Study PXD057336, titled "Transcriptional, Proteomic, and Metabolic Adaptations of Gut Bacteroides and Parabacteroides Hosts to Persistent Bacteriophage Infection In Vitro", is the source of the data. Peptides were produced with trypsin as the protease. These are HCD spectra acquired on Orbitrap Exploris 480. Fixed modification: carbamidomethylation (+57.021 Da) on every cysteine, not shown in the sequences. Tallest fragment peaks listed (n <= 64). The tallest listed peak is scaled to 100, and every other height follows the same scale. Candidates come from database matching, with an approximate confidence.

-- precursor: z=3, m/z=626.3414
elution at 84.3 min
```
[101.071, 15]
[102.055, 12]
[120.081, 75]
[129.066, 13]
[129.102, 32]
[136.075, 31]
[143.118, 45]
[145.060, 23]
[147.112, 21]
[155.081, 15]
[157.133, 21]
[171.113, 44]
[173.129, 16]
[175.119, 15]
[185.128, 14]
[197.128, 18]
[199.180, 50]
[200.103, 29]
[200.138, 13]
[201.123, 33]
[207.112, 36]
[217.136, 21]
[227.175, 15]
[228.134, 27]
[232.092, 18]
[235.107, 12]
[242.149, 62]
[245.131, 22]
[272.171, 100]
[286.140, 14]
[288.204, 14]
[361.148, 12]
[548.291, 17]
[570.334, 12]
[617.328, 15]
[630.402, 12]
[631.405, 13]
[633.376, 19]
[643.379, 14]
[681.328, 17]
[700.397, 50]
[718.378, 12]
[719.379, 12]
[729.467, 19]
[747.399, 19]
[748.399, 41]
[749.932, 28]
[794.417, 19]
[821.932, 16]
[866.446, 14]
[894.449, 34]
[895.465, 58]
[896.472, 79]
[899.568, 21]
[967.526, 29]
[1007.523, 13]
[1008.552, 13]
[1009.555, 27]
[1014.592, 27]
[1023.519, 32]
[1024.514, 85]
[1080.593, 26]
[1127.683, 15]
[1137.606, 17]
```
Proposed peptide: SGSFVNGTLDGIVNQLKK
Chance of being right: 99%
Intensity explained: 22%
Backbone bonds with an ion: 11 of 17
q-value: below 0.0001
Fragment annotation: 101.071: immonium Q, 120.081: immonium F, 129.102: y1-H2O, 145.060: b2, 147.112: y1, 232.092: b3, 361.148: b4-H2O, 630.402: y5, 643.379: y12^2+, 700.397: y13^2+, 729.467: y6, 749.932: y14^2+, 899.568: y8, 1014.592: y9, 1127.683: y10
Apparently also in the isolation window: GIALFDTATAIR, charge 2, m/z 624.84; its peaks: 171.113: b2, 175.119: y1, 242.149: b3, 288.204: y2, 617.328: b6, 718.378: b7, 747.399: y7